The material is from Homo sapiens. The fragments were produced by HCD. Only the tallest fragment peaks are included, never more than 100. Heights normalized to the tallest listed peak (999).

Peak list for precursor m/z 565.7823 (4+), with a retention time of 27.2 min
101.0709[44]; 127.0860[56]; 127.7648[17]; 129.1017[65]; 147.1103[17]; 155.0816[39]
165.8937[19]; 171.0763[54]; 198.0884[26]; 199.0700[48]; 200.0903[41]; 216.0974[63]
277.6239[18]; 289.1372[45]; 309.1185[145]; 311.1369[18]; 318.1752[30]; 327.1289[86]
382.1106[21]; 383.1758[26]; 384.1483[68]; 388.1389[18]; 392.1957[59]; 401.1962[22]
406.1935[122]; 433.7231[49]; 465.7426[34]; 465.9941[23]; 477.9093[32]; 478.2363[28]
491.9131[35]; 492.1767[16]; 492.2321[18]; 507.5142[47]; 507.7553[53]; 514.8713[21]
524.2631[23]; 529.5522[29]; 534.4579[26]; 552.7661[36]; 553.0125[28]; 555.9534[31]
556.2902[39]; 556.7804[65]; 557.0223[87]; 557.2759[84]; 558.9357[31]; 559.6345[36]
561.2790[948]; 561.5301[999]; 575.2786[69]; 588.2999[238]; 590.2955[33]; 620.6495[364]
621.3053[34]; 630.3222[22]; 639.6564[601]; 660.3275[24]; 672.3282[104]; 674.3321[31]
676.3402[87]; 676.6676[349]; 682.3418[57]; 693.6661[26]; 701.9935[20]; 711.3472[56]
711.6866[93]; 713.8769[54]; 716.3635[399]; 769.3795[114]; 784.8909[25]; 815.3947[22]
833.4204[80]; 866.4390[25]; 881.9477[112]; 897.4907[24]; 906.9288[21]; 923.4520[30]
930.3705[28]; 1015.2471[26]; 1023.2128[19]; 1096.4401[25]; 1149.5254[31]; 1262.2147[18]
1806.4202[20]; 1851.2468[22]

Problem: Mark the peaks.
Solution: 147.1103 (y_1 +K), 318.1752 (y_3 +GN), 575.2786 (y_5 +QE), 672.3282 (y_6 +P), 769.3795 (y_7 +P), 866.4390 (y_8 +P), 433.7231 (y_8^2), 923.4520 (y_9 +G), 716.3635 (y_14^2), 477.9093 (y_14^3), 784.8909 (y_15^2 +H), 833.4204 (y_16^2 +P), 555.9534 (y_16^3), 881.9477 (y_17^2 +P), 588.2999 (y_17^3), 620.6495 (y_18^3 +P), 639.6564 (y_19^3 +G), 682.3418 (y_20^3 +Q), 711.3472 (y_21^3 +S), 216.0974 (b_2 +QS), 492.2321 (b_10^2), 556.2902 (b_11^2 +K), 129.1017 (y_1-H2O), 557.2759 (y_5-H2O), 630.3222 (y_12-H2O^2), 198.0884 (b_2-H2O), 199.0700 (b_2-NH3), 327.1289 (b_3-NH3), 384.1483 (b_4-NH3), 674.3321 (b_7-H2O), 406.1935 (b_8-H2O^2), 660.3275 (b_13-H2O^2), 101.0709 (a_1), 561.2790 (prec-H2O^4), 561.5301 (prec-NH3^4), 127.0860 (internal GP-CO), 155.0816 (internal GP), 711.6866 (y_21^3 13C)

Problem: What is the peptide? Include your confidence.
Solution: QSQGPPPHPGKPEGPPPQEGNK, confident, 99%

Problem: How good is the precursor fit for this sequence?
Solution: Calc. m/z 565.7831, error -1.4 ppm.